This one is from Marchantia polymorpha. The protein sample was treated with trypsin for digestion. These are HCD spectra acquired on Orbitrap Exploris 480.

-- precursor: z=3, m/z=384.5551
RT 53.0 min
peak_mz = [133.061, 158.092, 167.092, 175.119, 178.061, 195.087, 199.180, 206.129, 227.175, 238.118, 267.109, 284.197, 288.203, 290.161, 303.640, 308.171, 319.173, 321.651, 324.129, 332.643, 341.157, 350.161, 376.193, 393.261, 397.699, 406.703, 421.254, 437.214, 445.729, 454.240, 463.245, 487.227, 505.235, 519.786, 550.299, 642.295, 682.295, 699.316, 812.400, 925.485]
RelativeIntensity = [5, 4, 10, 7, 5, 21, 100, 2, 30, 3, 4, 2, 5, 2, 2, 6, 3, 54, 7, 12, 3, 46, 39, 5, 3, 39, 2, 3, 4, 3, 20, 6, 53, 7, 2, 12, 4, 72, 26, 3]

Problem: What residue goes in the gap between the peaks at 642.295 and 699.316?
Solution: The difference is 57.021, which corresponds to glycine (G), residue mass 57.021.

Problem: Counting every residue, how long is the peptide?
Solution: Length: 11 residues.

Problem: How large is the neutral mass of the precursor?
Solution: Subtract 1.00728 from the m/z and multiply the result by 3: 1150.643 Da.

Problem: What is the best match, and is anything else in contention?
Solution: {"LLLLGHEGSGR": 0.99}

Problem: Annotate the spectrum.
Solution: y1-NH3 158.092, int(GH-CO) 167.092, y1 175.119, int(GH) 195.087, a2 199.180, b2 227.175, int(HE) 267.109, int(LLG) 284.197, int(LGH) 308.171, y3 319.173, y6^2 321.651, int(GHE) 324.129, y7-H2O^2 341.157, y7^2 350.161, y4 376.193, y8-H2O^2 397.699, y8^2 406.703, int(LLGH) 421.254, int(LGHE) 437.214, y9-H2O^2 454.240, y9^2 463.245, y5-H2O 487.227, y5 505.235, y10^2 519.786, y6 642.295, y7-NH3 682.295, y7 699.316, y8 812.400, y9 925.485

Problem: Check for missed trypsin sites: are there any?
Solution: No.